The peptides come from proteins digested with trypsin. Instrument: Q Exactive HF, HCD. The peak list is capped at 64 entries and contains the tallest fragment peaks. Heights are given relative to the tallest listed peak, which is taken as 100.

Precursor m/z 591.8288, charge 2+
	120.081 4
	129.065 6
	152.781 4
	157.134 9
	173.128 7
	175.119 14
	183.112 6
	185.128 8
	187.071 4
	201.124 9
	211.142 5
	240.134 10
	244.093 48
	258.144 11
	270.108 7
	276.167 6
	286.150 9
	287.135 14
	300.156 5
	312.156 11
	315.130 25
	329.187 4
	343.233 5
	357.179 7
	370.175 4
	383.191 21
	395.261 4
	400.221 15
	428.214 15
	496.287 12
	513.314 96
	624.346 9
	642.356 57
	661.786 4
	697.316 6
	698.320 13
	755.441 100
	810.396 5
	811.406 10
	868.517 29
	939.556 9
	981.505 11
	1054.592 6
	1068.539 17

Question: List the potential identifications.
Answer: AGDALLEPIQR (99%)

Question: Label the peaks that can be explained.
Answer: 175.119 is y1, 513.314 is y4, 642.356 is y5, 755.441 is y6, 868.517 is y7, 939.556 is y8, 1054.592 is y9, 129.065 is b2, 244.093 is b3, 315.130 is b4, 428.214 is b5, 286.150 is y2-NH3, 496.287 is y4-NH3, 624.346 is y5-H2O, 287.135 is a4, 400.221 is a5, 157.134 is int AL-CO, 185.128 is int AL, 187.071 is int DA, 211.142 is int PI, 300.156 is int DAL, 357.179 is int GDAL

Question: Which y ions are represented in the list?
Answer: y1, y4, y5, y6, y7, y8 and y9.

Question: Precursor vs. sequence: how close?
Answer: The calculated value is m/z 591.8275, and the resulting error is +2.2 ppm.

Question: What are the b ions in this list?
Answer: b2, b3, b4 and b5.

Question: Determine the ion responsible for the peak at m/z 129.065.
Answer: m/z 129.065 is labelled b2, which refers to the first 2 residues (AG), charge 1+.